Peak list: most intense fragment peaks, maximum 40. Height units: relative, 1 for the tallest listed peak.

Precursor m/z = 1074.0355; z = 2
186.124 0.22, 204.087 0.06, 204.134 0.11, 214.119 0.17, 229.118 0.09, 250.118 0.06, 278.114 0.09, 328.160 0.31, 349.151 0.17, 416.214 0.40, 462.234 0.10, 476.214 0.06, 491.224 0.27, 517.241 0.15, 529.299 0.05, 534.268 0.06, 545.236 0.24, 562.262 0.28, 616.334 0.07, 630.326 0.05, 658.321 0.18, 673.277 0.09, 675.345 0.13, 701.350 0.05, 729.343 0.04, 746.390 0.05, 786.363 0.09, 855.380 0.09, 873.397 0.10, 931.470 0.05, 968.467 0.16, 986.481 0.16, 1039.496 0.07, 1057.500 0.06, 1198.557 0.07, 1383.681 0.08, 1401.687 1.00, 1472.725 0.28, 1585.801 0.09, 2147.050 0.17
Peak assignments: 204.134 -> y2; 416.214 -> y4; 529.299 -> y5; 616.334 -> y6; 931.470 -> y9; 1401.687 -> y14; 701.350 -> y14 2+; 1472.725 -> y15; 1585.801 -> y16; 214.119 -> b2; 328.160 -> b3; 491.224 -> b4; 562.262 -> b5; 675.345 -> b6; 746.390 -> b7; 1383.681 -> y14-H2O; 545.236 -> b5-NH3; 658.321 -> b6-NH3; 186.124 -> a2; 534.268 -> a5; 2147.050 -> precursor; 229.118 -> int(DL); 250.118 -> int(NY-CO); 278.114 -> int(NY); 349.151 -> int(NYA); 462.234 -> int(NYAL)
Candidates:
1. [+57.0215]-GVNYALAPGSQTSDLSLPDGK [60%]
2. something unlisted [40%]
Neutral mass: 2146.056 Da

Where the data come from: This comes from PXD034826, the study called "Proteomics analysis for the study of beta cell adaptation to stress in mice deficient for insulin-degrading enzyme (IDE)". The material is from Mus musculus. Experimental condition: strain: NOD; material: pancreatic islets. The proteins were cleaved with trypsin. Measurements were performed with timsTOF as the instrument. Fragment m/z values are singly charged equivalents where a charge could be assigned, and as recorded otherwise.